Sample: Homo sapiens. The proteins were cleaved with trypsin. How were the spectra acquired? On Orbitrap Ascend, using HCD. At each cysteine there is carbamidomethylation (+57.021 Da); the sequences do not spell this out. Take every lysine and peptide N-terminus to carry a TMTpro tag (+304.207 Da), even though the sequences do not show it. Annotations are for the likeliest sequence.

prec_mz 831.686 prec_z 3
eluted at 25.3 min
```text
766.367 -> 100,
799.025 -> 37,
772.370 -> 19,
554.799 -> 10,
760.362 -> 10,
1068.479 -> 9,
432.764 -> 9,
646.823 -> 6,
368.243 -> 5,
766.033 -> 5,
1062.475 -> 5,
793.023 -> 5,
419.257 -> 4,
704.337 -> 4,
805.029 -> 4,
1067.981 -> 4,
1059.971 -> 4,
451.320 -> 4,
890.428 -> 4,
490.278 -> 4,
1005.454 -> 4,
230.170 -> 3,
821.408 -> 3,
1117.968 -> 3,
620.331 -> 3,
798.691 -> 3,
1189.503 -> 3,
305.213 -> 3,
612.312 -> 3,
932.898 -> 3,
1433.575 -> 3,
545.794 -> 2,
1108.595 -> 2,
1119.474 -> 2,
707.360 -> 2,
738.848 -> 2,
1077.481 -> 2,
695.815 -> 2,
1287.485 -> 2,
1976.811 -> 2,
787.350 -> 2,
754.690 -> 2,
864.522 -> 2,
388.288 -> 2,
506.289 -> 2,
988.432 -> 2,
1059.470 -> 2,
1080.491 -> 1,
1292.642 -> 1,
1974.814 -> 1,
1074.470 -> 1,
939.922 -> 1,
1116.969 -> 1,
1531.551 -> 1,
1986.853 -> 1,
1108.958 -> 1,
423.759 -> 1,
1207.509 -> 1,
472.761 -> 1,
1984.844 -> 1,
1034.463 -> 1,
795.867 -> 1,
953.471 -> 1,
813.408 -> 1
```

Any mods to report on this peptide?
Yes, it has phosphorylation on S6 and phosphorylation on S8.

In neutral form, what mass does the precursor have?
2492.036 Da. Working: subtract the proton mass 1.00728 from the m/z, then multiply by 3.

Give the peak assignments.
{"451.320": "y1 +K", "368.243": "y3++ +QR", "864.522": "y4 +E", "432.764": "y4++", "490.278": "y5++ +D", "1108.595": "y6 +E", "554.799": "y6++", "612.312": "y7++ +D", "695.815": "y8++ +S[+79.9663]", "419.257": "b1 +N", "506.289": "b2 +S", "620.331": "b3 +N", "707.360": "b4 +S", "821.408": "b5 +N", "423.759": "y4-H2O++", "545.794": "y6-H2O++", "1292.642": "y8-H3PO4", "646.823": "y8-H3PO4++", "704.337": "y9-H3PO4++", "1976.811": "y14-H3PO4", "890.428": "b6-H3PO4", "1005.454": "b7-H3PO4", "1287.485": "b9-H3PO4", "1531.551": "b11-H3PO4", "799.025": "precursor-H3PO4+++", "305.213": "cleaved tag"}

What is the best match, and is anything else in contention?
NSNSNS[+79.9663]DS[+79.9663]DEDEQRK (confidence 98%)

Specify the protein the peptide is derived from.
RNA polymerase-associated protein CTR9 homolog (CTR9, Q6PD62), residues 1036 to 1050.

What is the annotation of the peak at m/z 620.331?
m/z 620.331 = b3; the first 3 residues (NSN), charge 1+.

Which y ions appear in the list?
y1, y3, y4, y5, y6, y7 and y8.